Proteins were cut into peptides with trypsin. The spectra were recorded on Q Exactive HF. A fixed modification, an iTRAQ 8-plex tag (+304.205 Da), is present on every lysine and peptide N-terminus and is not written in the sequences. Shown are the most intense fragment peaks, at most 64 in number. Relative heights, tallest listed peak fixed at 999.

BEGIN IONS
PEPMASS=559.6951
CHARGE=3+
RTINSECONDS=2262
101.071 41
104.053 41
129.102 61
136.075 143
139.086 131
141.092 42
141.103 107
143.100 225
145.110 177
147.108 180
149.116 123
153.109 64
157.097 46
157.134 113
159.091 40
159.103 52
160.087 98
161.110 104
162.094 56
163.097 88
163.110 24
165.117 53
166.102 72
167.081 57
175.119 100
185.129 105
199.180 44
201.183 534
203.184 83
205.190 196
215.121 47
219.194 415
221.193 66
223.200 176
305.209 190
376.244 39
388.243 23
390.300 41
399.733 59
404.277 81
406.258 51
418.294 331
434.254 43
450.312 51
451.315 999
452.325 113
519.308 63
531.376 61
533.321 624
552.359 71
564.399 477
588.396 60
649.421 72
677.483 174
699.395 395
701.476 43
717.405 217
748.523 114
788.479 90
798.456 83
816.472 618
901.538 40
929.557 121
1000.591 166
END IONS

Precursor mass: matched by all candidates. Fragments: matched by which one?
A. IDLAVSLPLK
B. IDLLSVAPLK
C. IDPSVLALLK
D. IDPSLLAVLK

Candidate C.

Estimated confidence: very strong
Peak identities:
  157.134 int(LA-CO)
  185.129 int(LA)
  305.209 intact tag
  390.300 a1
  418.294 b1
  451.315 y1
  533.321 b2
  564.399 y2
  677.483 y3
  699.395 b4-H2O
  717.405 b4
  748.523 y4
  788.479 a5
  798.456 b5-H2O
  816.472 b5
  929.557 b6
  1000.591 b7